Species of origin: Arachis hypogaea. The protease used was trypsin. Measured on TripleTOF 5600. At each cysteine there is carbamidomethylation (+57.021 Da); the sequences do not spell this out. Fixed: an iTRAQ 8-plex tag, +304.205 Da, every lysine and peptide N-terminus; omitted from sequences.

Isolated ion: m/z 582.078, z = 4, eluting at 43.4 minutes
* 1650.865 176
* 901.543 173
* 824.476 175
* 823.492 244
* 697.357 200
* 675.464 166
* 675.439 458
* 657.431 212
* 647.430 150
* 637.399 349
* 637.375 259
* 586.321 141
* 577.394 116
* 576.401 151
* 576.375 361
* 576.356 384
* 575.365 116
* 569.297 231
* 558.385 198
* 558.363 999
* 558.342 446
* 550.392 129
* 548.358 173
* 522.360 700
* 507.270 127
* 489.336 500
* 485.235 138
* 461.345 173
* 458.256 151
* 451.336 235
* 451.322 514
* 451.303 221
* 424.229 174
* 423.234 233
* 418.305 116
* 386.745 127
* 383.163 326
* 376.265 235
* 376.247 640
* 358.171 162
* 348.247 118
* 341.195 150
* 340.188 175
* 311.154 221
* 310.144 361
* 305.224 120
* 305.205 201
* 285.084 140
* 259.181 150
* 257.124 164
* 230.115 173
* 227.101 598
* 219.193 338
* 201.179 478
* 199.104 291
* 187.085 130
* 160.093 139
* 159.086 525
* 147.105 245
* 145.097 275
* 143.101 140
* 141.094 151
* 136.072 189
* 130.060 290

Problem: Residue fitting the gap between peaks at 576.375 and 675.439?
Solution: Measured gap 99.064 versus residue mass 99.068: a match to valine (V).

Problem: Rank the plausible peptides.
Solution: ALSVPELTQQMWDAK
How sure: 0.99

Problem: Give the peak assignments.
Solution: 340.188 -> int(PEL) | 376.247 -> b1 | 451.322 -> y1 | 461.345 -> a2 | 489.336 -> b2 | 522.360 -> y2 | 558.363 -> b3-H2O | 569.297 -> int(PELTQ) | 576.375 -> b3 | 637.375 -> y3 | 657.431 -> b4-H2O | 675.439 -> b4 | 697.357 -> int(PELTQQ) | 901.543 -> b6 | 1650.865 -> y11